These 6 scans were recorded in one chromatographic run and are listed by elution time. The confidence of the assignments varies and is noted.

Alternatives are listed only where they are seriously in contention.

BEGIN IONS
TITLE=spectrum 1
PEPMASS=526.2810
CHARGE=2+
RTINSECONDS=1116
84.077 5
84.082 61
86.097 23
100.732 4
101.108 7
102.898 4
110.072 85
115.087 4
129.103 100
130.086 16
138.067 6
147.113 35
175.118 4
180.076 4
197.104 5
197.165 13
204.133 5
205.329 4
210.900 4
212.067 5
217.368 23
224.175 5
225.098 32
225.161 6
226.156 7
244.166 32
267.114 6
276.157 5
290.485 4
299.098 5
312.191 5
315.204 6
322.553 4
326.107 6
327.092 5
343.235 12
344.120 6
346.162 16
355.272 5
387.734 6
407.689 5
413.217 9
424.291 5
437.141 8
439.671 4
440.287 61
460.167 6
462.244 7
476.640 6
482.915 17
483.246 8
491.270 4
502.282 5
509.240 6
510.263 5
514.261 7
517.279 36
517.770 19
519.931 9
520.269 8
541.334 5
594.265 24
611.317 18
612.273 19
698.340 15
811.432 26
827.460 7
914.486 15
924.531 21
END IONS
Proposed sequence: HSGTGATPPVK, 99%
PTMs: none | Backbone bonds with an ion: 6 of 10 | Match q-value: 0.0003
Interpreted peaks: imm. K-NH3 84.082, imm. K 101.108, imm. H 110.072, y1-H2O 129.103, y1-NH3 130.086, y1 147.113, a2 197.104, b2 225.098, y3 343.235, b8-H2O²⁺ 346.162, y4 440.287, parent-H2O²⁺ 517.279, parent-NH3²⁺ 517.770, y5 541.334, b7-H2O 594.265, b7 612.273, y9 827.460, y10 914.486
Probable second peptide in the scan: KLLSPTHEK (2+, m/z 526.81): y2 276.157, b3 355.272, y3 413.217, y4 514.261, y5 611.317, y7 811.432

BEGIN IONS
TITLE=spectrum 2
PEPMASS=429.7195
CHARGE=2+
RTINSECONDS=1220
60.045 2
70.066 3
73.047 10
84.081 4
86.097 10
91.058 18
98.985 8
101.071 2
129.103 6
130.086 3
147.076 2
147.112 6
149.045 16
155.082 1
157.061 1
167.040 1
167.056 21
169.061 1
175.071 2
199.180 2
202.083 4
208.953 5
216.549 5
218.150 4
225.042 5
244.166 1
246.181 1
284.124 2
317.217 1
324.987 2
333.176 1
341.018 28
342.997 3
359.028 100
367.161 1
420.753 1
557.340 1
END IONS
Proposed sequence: SNLNPDAK, 90%
PTMs: none | Backbone bonds with an ion: 4 of 7 | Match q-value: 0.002
Interpreted peaks: a1 60.045, imm. P 70.066, imm. K-NH3 84.081, imm. L/I 86.097, y1-H2O 129.103, y1-NH3 130.086, y1 147.112, b2 202.083, y2 218.150, y3 333.176

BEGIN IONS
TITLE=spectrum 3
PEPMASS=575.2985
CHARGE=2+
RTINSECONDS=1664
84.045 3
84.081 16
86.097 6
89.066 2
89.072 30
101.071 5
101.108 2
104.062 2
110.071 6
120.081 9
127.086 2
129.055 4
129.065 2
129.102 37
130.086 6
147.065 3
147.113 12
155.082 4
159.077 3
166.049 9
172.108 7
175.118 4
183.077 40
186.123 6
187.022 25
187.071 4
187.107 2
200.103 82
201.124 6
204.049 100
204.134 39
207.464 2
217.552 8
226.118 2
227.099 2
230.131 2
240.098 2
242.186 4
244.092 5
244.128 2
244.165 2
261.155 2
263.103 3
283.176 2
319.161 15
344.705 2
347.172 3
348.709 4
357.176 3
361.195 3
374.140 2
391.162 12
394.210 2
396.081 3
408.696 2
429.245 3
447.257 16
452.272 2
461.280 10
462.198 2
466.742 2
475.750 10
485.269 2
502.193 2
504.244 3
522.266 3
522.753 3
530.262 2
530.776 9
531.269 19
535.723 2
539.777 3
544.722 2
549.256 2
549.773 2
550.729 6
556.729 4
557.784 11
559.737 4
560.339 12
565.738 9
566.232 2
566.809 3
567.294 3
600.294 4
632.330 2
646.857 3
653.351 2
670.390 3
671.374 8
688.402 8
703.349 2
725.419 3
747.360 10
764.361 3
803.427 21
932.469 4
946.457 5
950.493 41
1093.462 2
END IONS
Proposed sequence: AQFDQLKDGK, 99%
PTMs: none | Backbone bonds with an ion: 9 of 9 | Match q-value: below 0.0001
Interpreted peaks: imm. Q-NH3 84.045, imm. K-NH3 84.081, imm. L/I 86.097, imm. Q 101.071, imm. K 101.108, imm. F 120.081, y1-H2O 129.102, y1-NH3 130.086, y1 147.113, a2 172.108, b2-NH3 183.077, y2-H2O 186.123, y2-NH3 187.107, b2 200.103, y2 204.134, int LK 242.186, int DQ 244.092, int KD 244.128, int FD 263.103, y3 319.161, y6²⁺ 344.705, b3 347.172, int DQL 357.176, int QFD 391.162, y4-H2O 429.245, y4 447.257, b4 462.198, y8-H2O²⁺ 466.742, y8²⁺ 475.750, int DQLK 485.269, int FDQL 504.244, y9-H2O²⁺ 530.776, y9-NH3²⁺ 531.269, y9²⁺ 539.777, y5 560.339, y6-H2O 670.390, y6-NH3 671.374, y6 688.402, y7 803.427, b8 946.457, y8 950.493

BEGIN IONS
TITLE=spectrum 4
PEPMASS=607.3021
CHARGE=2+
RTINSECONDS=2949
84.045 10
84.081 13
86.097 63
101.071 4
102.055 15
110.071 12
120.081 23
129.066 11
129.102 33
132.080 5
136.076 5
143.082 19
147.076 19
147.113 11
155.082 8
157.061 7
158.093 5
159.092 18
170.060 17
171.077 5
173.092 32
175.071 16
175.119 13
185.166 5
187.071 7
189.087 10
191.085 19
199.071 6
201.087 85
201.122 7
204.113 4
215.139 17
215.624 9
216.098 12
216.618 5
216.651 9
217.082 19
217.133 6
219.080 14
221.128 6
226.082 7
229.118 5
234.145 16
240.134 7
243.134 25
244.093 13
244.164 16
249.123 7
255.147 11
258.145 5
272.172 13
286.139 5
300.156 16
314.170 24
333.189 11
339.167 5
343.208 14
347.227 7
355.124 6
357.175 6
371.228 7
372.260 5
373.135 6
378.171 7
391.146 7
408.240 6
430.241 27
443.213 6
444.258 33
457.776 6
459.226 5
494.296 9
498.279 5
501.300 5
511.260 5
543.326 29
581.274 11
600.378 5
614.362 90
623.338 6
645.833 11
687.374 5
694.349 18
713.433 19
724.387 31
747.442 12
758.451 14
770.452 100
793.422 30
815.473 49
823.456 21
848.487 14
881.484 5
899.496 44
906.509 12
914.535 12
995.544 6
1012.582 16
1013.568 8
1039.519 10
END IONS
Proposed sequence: SSSEVTEFISK, 99%
PTMs: none | Backbone bonds with an ion: 8 of 10 | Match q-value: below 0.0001
Interpreted peaks: imm. E-H2O 84.045, imm. K-NH3 84.081, imm. L/I 86.097, imm. E 102.055, imm. F 120.081, y1-H2O 129.102, a2 147.076, y1 147.113, b2-H2O 157.061, b2 175.071, y2 234.145, b3-H2O 244.093, y3 347.227, b4-H2O 373.135, b4 391.146, y4 494.296, y9-H2O²⁺ 511.260, y5 623.338, y6 724.387, y7 823.456, y9 1039.519
Probable second peptide in the scan: SQIHDIVLVGGSTRIPK (3+, m/z 607.35): b2 216.098, y2 244.164, b6 694.349, y7 758.451, b7 793.422, y8 815.473, b8 906.509, y9 914.535

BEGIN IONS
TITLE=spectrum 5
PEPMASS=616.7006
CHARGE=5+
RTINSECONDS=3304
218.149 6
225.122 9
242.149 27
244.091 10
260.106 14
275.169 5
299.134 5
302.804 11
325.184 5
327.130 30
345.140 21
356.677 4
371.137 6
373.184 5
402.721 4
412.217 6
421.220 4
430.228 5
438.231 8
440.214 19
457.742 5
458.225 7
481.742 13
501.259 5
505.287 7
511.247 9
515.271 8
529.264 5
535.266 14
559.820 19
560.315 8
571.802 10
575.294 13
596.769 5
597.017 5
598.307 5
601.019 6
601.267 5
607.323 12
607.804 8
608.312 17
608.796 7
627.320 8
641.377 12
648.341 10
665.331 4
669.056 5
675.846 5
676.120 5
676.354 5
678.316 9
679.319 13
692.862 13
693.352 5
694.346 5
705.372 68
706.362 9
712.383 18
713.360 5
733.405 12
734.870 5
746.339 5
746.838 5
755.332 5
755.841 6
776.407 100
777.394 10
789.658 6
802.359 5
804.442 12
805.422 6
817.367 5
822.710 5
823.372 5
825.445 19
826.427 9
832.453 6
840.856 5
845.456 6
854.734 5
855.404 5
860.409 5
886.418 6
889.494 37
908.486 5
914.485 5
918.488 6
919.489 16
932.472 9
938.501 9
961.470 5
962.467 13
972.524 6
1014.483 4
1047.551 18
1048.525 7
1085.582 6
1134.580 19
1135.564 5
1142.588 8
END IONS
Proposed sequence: LQMQIGSHEHFNSWNQGFIIHHYAGK, 90%
PTMs: none | Backbone bonds with an ion: 15 of 25 | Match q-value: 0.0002
Interpreted peaks: b2-NH3 225.122, b2 242.149, y3 275.169, y6²⁺ 356.677, b3 373.184, y4 438.231, y10²⁺ 571.802, y5 575.294, y11-NH3²⁺ 627.320, y12²⁺ 692.862, b13-H2O²⁺ 746.339, b13-NH3²⁺ 746.838, b13²⁺ 755.332, b13²⁺ iso1 755.841, y13-NH3²⁺ 777.394, y21³⁺ 822.710, y7 825.445, y22³⁺ 860.409, y15²⁺ 886.418, y8 938.501, y9 1085.582, y10 1142.588

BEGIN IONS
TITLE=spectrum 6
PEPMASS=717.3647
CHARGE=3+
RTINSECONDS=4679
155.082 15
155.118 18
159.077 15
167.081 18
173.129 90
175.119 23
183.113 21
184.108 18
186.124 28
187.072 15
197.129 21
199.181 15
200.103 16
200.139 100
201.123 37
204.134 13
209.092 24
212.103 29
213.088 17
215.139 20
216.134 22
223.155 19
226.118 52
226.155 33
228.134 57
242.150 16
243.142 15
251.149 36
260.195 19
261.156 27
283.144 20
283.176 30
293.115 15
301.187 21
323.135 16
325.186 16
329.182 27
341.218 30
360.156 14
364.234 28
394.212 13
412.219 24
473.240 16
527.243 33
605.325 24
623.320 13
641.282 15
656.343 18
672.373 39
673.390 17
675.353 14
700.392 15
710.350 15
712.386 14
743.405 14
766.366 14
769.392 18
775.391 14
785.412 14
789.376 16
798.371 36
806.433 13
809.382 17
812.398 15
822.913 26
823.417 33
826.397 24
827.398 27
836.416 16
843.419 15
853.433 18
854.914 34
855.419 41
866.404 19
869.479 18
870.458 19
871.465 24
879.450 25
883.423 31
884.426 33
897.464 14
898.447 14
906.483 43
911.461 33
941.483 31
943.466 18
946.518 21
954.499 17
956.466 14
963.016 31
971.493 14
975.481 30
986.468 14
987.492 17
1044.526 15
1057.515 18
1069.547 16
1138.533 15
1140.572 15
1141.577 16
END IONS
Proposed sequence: SLQLLMDRVDEM[+15.9949]SQDIIK, 60%; or SLQLLM[+15.9949]DRVDEMSQDIIK, 30%
Interpreted peaks, assuming the first: a2 173.129, b2-H2O 183.113, b2 201.123, y2 260.195, a3 301.187, b3 329.182, y11²⁺ 675.353, y13-H2O²⁺ 789.376, y13²⁺ 798.371, y14-CH4SO²⁺ 822.913, y14-CH4SO²⁺ iso1 823.417, y14²⁺ 854.914, y14²⁺ iso1 855.419, y15²⁺ 911.461, y16²⁺ 975.481

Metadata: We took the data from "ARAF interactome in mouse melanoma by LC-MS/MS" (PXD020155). Sample organism: Mus musculus. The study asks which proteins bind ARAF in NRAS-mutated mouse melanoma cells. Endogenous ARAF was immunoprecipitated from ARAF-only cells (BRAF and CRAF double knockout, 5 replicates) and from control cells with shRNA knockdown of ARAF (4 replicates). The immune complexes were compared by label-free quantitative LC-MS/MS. Sample details: strain: NRAS-mutated mouse melanoma cells; material: cultured melanoma cells; medium: HAM F-12 with 10% fetal bovine serum; extract: anti-ARAF immunoprecipitation, on-bead tryptic digest. Peptides were produced with trypsin as the protease. Mass spectrometer: Q Exactive HF-X. Fragmentation method: HCD.